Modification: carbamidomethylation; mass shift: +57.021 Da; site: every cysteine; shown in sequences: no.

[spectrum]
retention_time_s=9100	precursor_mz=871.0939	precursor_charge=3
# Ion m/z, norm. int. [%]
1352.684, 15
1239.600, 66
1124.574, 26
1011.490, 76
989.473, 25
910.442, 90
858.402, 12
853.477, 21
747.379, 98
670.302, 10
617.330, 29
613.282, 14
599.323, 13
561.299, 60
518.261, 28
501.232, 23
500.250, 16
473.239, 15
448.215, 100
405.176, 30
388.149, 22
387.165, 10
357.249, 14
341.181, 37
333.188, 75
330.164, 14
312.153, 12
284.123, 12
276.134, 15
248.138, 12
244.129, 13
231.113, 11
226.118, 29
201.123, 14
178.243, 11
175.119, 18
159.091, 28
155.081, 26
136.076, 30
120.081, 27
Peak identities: 175.119 [y1 +R], 333.188 [y3 +GT], 448.215 [y4 +D], 561.299 [y5 +I], 747.379 [y6 +W], 910.442 [y7 +Y], 1011.490 [y8 +T], 1124.574 [y9 +L], 1239.600 [y10 +D], 1352.684 [y11 +L], 276.134 [b2 +QF], 405.176 [b3 +E], 518.261 [b4 +I], 617.330 [b5 +V], 387.165 [b3-H2O], 388.149 [b3-NH3], 500.250 [b4-H2O], 501.232 [b4-NH3], 599.323 [b5-H2O], 858.402 [b8-NH3], 248.138 [a2], 155.081 [internal-GP], 226.118 [internal-GPA], 284.123 [internal-PAD], 312.153 [internal-DTL-H2O], 330.164 [internal-DTL], 613.282 [internal-PADTLD], 120.081 [Imm-F], 136.076 [Imm-Y], 159.091 [Imm-W]
Peptide call: QFEIVSNGPADTLDLTYWIDGTR
Assignment confidence: 99%
Other possibilities: none
Modified residues: none
Elemental formula: C117H175N29O39
Share of listed intensity explained: 86%
Backbone bonds with an ion: 14 of 22
Protein: Thrombospondin-2 (THBS2, P35442)
Observed mass: 2610.260 Da
Order not shown by the fragments: Q1-F2, S6-T12, G21-T22

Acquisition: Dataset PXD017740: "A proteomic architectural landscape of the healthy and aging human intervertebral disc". Taxon: Homo sapiens. Recorded for this sample: material: intervertebral disc; extract: 4M guanidine hydrochloride extract, tryptic peptides; fraction: high pH reversed-phase fraction 2. The protein sample was treated with trypsin for digestion. Fragmentation by HCD; spectra measured on Orbitrap Fusion Lumos.